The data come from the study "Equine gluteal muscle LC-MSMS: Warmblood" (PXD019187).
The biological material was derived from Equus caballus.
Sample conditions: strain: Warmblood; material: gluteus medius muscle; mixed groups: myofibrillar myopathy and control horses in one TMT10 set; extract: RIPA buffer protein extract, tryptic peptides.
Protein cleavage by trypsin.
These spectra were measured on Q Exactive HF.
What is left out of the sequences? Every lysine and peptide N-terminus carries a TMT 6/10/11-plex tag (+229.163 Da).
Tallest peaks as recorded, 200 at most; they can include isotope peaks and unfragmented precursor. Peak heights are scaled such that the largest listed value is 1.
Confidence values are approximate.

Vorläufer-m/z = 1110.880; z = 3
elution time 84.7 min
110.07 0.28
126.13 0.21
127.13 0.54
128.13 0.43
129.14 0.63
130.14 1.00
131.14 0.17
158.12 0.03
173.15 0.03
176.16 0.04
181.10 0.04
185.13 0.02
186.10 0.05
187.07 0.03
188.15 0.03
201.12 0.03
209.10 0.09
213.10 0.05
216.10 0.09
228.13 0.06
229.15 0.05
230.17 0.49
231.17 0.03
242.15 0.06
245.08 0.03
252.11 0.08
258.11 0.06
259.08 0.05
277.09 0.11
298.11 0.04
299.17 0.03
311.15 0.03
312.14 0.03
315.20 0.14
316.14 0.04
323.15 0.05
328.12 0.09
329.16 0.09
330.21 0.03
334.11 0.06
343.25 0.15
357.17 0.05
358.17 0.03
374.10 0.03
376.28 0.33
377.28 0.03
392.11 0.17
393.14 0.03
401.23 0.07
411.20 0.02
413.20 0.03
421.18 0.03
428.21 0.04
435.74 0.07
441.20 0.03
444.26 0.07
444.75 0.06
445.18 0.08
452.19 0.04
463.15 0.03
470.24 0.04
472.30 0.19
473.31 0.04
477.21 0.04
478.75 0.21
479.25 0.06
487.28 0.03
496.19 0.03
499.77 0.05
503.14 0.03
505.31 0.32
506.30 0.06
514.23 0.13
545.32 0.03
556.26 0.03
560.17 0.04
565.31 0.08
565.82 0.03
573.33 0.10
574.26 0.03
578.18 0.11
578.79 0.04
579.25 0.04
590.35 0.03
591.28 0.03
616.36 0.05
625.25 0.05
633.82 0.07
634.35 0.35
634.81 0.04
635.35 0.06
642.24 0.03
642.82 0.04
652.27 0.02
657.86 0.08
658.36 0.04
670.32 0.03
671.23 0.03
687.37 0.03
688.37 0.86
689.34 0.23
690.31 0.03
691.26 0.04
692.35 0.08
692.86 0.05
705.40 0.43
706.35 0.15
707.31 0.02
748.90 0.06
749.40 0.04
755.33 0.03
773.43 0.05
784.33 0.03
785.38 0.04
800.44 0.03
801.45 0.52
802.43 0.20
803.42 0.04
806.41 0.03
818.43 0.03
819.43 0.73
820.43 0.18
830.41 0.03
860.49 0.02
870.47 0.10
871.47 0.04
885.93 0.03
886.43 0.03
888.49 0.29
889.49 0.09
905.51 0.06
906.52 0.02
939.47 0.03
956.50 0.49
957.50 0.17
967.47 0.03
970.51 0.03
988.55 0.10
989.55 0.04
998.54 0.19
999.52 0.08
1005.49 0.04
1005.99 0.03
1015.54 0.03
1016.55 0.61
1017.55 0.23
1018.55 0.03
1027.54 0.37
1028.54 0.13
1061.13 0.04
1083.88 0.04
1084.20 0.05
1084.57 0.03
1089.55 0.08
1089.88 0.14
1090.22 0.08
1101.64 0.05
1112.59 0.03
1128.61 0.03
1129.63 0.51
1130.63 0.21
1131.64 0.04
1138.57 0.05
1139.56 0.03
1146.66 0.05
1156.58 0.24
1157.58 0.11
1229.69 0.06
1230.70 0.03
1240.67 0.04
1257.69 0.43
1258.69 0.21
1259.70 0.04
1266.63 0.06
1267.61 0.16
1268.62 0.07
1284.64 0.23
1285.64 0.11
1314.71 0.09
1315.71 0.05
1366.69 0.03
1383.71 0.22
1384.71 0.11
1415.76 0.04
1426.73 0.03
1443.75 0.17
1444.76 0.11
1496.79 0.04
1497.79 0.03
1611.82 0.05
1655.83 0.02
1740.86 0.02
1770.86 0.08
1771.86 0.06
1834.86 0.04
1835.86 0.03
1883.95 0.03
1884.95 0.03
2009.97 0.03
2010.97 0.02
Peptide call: LETDISQLQGEM(+15.99)EDIVQEAHNAEEK (prob. 99%)
Mods: oxidation on M12
Chemical formula: C134[13C]8H230N34[15N]2O53S
Calculated mass: 3329.6339 Da
Protein: Myosin-1 (MYH1, Q8MJV0)
Protein positions: 1733-1757
Protein's organism: Equus caballus
Neutral mass: 3329.618 Da
Explained peaks:
immonium H	110.07
tag reporter	126.13
tag reporter	127.13
tag reporter	128.13
tag reporter	129.14
tag reporter	130.14
tag reporter	131.14
int(GE)	187.07
int(AH)	209.10
int(SQ)	216.10
int(VQ)	228.13
cleaved tag	230.17
cleaved tag+i	231.17
int(QL)	242.15
int(HN)	252.11
int(QE)	258.11
int(EM(+15.99))	277.09
int(AHN)	323.15
int(GEM(+15.99))	334.11
b1	343.25
int(M(+15.99)ED-18)	374.10
y1	376.28
y1+i	377.28
int(M(+15.99)ED)	392.11
int(LQGE)	428.21
int(EAHN)	452.19
int(GEM(+15.99)E)	463.15
y6-17^2	470.24
b2	472.30
y6^2	478.75
y6^2+i	479.25
y8^2	578.79
y9-18^2	633.82
y9^2	642.82
b4	688.37
y4	705.40
y11^2	748.90
y11^2+i	749.40
b5	801.45
y12^2	806.41
y5	819.43
y5+i	820.43
a6	860.49
b6	888.49
b6+i	889.49
y6-17	939.47
y6	956.50
y6+i	957.50
a7	988.55
a7+i	989.55
b7-18	998.54
b7-17	999.52
b7	1016.55
b7+i	1017.55
b7+2i	1018.55
y7	1027.54
y7+i	1028.54
precursor-64^3	1089.55
precursor-64^3+i	1089.88
precursor-64^3+2i	1090.22
a8	1101.64
b8-17	1112.59
b8	1129.63
b8+i	1130.63
b8+2i	1131.64
y8-18	1138.57
y8-18+i	1139.56
y8	1156.58
y8+i	1157.58
a9	1229.69
a9+i	1230.70
b9-17	1240.67
b9	1257.69
b9+i	1258.69
b9+2i	1259.70
y9-18	1266.63
y9-17	1267.61
y9-17+i	1268.62
y9	1284.64
y9+i	1285.64
b10	1314.71
b10+i	1315.71
y10-17	1366.69
y10	1383.71
y10+i	1384.71
a11	1415.76
b11-17	1426.73
b11	1443.75
b11+i	1444.76
y11	1496.79
y11+i	1497.79
y12	1611.82
b13-64	1655.83
y13	1740.86
b14-64	1770.86
b14-64+i	1771.86
b14	1834.86
b14+i	1835.86
b15-64	1883.95
b15-64+i	1884.95
y16-64	2009.97
y16-64+i	2010.97